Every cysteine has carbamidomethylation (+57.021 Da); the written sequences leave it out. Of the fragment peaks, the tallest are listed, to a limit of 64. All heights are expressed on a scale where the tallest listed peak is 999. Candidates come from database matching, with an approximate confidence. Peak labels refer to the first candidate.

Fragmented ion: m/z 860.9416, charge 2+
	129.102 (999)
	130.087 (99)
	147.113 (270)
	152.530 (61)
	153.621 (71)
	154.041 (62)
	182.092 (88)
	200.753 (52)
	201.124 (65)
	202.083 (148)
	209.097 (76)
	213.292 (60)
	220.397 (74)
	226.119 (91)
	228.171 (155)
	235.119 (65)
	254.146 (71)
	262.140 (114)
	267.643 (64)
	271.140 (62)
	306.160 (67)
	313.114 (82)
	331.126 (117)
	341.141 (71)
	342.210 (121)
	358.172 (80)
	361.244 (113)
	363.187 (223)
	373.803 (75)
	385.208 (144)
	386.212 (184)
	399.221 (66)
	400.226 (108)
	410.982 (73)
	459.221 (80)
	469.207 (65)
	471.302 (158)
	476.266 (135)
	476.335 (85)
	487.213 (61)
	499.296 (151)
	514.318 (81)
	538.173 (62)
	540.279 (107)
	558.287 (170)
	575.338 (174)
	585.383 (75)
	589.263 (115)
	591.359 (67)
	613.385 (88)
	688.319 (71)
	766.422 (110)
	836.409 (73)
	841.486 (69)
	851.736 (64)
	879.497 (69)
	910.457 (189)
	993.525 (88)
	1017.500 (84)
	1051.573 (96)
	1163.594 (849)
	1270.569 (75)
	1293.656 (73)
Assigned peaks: {"y1": 147.113, "y2": 262.140, "y3": 363.187, "y4": 476.266, "y5": 575.338, "y8": 910.457, "y11": 1163.594, "b2": 228.171, "b3": 342.210, "b5": 558.287, "y1-18": 129.102, "y1-17": 130.087, "y7-17": 836.409, "b5-18": 540.279, "internal NSE-18": 313.114, "internal NSE": 331.126, "internal KNSE": 459.221, "internal PGVGYD": 589.263}
Proposed peptide: VKNSEPGVGYDVLTDK (near certain)
Error: +0.4 ppm
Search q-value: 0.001
Measured neutral mass: 1719.869 Da

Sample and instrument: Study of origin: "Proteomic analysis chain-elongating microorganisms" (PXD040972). Conditions of this sample: organism: Clostridium kluyveri-dominated enrichment culture; material: cell pellet; medium: mineral medium. Digestion of the proteins employed trypsin. The fragmentation method was HCD, and the measurements were made on Q Exactive.